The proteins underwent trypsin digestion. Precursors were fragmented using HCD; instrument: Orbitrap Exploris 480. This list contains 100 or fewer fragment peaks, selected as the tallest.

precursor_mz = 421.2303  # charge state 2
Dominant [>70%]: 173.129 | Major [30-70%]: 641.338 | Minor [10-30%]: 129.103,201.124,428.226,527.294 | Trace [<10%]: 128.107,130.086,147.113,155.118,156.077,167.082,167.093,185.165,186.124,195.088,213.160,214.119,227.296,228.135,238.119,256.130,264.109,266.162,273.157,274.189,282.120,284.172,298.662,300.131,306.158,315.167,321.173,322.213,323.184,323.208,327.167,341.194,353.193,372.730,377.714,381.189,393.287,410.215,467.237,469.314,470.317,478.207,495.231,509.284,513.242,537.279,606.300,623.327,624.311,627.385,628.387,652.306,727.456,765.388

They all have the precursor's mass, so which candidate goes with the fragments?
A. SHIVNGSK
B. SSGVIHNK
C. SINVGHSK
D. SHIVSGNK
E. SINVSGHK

It is E, SINVSGHK. Series b and y, matched ions: 2 for A, 2 for B, 8 for C, 2 for D and 10 for E.

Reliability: 99%
Marked peaks:
y1-H2O 129.10
y1-NH3 130.09
y1 147.11
GH-CO internal 167.09
a2 173.13
NV-CO internal 186.12
GH internal 195.09
b2 201.12
NV internal 214.12
IN internal 228.14
SGH-H2O internal 264.11
y2-H2O 266.16
SGH internal 282.12
y2 284.17
b3 315.17
y6^2 321.17
y3-H2O 323.18
y3 341.19
y7^2 377.71
VSGH internal 381.19
y4-H2O 410.22
y4 428.23
y5-H2O 509.28
y5 527.29
y6-H2O 623.33
y6-NH3 624.31
y6 641.34